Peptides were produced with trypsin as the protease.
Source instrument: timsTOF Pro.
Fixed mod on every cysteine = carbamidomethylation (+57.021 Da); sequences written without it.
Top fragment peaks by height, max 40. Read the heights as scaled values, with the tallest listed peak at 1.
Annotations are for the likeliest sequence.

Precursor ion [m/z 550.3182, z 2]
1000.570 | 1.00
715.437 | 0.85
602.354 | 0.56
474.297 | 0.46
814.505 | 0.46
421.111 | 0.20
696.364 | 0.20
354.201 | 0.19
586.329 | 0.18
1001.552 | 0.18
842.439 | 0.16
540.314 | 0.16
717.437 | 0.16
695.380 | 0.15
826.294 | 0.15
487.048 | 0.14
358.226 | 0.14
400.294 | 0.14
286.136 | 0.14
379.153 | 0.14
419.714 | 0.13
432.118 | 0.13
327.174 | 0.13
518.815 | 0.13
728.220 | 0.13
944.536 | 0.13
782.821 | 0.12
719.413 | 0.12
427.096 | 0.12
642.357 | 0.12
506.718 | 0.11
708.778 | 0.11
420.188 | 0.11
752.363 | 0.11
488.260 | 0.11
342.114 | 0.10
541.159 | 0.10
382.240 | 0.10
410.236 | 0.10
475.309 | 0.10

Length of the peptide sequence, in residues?
Its length is 10 residues.

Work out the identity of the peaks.
474.297 = y4 | 602.354 = y5 | 715.437 = y6 | 358.226 = y6(2+) | 814.505 = y7 | 1000.570 = y9 | 286.136 = b3

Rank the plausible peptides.
VGEVLQSVLR
Match confidence: confident, 99%
Also possible: none in contention

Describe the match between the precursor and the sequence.
-16.2 ppm, based on a calculated m/z of 550.3271.

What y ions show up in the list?
y4, y5, y6, y7 and y9.

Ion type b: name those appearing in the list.
b3.